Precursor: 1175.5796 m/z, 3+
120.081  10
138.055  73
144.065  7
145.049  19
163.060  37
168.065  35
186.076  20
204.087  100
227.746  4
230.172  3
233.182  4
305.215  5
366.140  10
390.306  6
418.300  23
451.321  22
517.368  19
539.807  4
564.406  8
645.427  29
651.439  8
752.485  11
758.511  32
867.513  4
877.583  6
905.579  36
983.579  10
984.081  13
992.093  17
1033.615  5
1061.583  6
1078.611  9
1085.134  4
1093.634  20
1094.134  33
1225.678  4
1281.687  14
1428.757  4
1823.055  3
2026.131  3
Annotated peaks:
y1	451.321
y2	564.406
y3	651.439
y4	752.485
y5	867.513
y7	1078.611
y7(2+)	539.807
y8	1225.678
b1	418.300
b2	517.368
b3	645.427
b4	758.511
b5	905.579
y7-NH3	1061.583
a1	390.306
a5	877.583
HexNAc fragment oxonium	138.055
HexNAc fragment oxonium	144.065
HexNAc-2H2O oxonium	168.065
HexNAc-H2O oxonium	186.076
HexNAc oxonium	204.087
HexHexNAc oxonium	366.140
Y0(2+)	992.093
Y1(2+)	1093.634
imm. F	120.081
intact tag	305.215
Y1(2+) M+1	1094.134
Plausible peptides:
  (+304.21)-LVQLFPN(+1540.53)DTSLK(+304.21) via the M+1 peak | probable
Formula: C137[13C]14H249N19[15N]4O70 | Calculated monoisotopic mass: 3522.6983 Da | Share of listed intensity explained: 82% | Bond coverage: 10 of 11 | Source protein: Aspartyl/asparaginyl beta-hydroxylase (ASPH, Q12797) | Protein positions: 446-457 | Precursor neutral mass: 3523.717 Da (M+1 peak)

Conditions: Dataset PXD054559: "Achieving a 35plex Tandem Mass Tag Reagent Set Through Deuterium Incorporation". The sample material stems from Homo sapiens. Experimental condition: material: cells. Cleaved with trypsin. The fragments were produced by HCD.